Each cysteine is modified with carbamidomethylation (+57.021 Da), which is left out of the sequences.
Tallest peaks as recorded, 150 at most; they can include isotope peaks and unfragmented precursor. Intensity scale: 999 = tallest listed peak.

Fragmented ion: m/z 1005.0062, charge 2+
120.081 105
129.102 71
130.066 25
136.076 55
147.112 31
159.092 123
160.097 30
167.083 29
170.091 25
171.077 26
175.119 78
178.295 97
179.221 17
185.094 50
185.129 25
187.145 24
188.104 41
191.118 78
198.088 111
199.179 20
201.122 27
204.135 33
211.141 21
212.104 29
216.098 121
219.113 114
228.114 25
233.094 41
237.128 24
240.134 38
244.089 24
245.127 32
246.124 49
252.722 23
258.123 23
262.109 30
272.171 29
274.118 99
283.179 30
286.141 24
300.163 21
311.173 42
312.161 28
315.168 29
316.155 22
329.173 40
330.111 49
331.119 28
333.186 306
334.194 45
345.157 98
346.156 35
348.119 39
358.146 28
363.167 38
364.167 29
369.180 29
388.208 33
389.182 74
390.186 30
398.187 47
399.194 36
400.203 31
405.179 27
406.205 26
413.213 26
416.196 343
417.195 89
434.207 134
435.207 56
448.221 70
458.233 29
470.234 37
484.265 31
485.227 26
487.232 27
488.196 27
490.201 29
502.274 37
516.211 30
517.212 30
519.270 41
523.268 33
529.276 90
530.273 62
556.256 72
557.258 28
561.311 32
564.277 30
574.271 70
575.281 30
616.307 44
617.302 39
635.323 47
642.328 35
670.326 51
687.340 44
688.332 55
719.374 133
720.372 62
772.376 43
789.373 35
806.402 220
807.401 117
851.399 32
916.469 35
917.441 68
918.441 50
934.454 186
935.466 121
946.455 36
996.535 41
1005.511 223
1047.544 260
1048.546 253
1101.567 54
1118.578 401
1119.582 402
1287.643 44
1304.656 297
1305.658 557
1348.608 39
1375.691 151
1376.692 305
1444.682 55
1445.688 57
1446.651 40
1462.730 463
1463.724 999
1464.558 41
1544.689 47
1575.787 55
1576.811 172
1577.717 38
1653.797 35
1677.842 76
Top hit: AFNTISAWALQSGTLDASR
Confidence: very strong
PTMs: none
Elemental formula: C88H137N25O29
Calculated monoisotopic mass: 2008.0014 Da
Neutral mass: 2007.998 Da
Peak identities: 175.119 is y1; 333.186 is y3; 448.221 is y4; 719.374 is y7; 806.402 is y8; 934.454 is y9; 1047.544 is y10; 1118.578 is y11; 1304.656 is y12; 1375.691 is y13; 1462.730 is y14; 1575.787 is y15; 219.113 is b2; 434.207 is b4; 245.127 is y2-NH3; 316.155 is y3-NH3; 789.373 is y8-NH3; 917.441 is y9-NH3; 1101.567 is y11-NH3; 1287.643 is y12-NH3; 1445.688 is y14-NH3; 416.196 is b4-H2O; 529.276 is b5-H2O; 616.307 is b6-H2O; 617.302 is b6-NH3; 687.340 is b7-H2O; 688.332 is b7-NH3; 191.118 is a2; 406.205 is a4; 185.129 is AL internal; 188.104 is NT-CO internal; 198.088 is NT-H2O internal; 201.122 is IS internal; 216.098 is NT internal; 258.123 is AW internal; 345.157 is SAW internal; 363.167 is FNT internal; 120.081 is F immonium; 159.092 is W immonium; 160.097 is W immonium iso1; 417.195 is b4-H2O iso1; 435.207 is b4 iso1; 720.372 is y7 iso1; 807.401 is y8 iso1; 918.441 is y9-NH3 iso1; 935.466 is y9 iso1; 1048.546 is y10 iso1; 1119.582 is y11 iso1

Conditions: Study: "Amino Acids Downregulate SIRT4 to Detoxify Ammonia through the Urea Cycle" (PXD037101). The biological source of the sample is Mus musculus. Sample details: material: liver; extract: carbamyl-lysine peptide immunoenrichment. Cleavage enzyme: trypsin. Fragment spectra were generated by HCD and measured on Orbitrap Fusion Lumos.